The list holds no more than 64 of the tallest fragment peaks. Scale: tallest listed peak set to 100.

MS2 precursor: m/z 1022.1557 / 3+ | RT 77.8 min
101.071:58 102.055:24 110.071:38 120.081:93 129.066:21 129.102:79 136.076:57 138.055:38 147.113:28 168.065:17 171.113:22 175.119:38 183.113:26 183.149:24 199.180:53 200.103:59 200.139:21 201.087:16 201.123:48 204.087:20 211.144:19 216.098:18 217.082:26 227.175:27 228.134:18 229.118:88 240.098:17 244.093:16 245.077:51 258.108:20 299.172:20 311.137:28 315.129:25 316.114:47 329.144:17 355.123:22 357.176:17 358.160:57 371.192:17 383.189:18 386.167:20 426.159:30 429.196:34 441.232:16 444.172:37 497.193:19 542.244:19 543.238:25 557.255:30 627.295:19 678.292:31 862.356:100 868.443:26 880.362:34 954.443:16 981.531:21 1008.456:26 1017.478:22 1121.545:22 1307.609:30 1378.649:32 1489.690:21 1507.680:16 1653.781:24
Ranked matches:
- IDEAQVEQDAQALFQAGELKW(ox)GTDEEK, probability 0.90
PTMs: oxidation on W21 | Monoisotopic mass: 3063.4309 Da | Precursor mass error: +4.7 ppm | Bonds covered: 13 of 26
Assigned peaks: y1 (147.11); y5++ (311.14); y6 (678.29); y7 (880.36); y8 (1008.46); y9 (1121.55); y11 (1307.61); y12 (1378.65); y14 (1653.78); b2 (229.12); b3 (358.16); b4 (429.20); b5 (557.26); y1-H2O (129.10); y7-H2O (862.36); y13-NH3 (1489.69); a2 (201.12); int AGE-H2O (240.10); int AGE (258.11); int AQV (299.17); int QDA (315.13); int DEA (316.11); int EAQ (329.14); int QVE (357.18); int AGEL (371.19); int DAQA (386.17); int DEAQ (444.17); immonium Q (101.07); immonium E (102.06); immonium F (120.08)

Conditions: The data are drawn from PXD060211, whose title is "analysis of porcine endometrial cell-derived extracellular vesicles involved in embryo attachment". organism=Sus scrofa domesticus. Protease for the digest: trypsin. Source instrument: Q Exactive.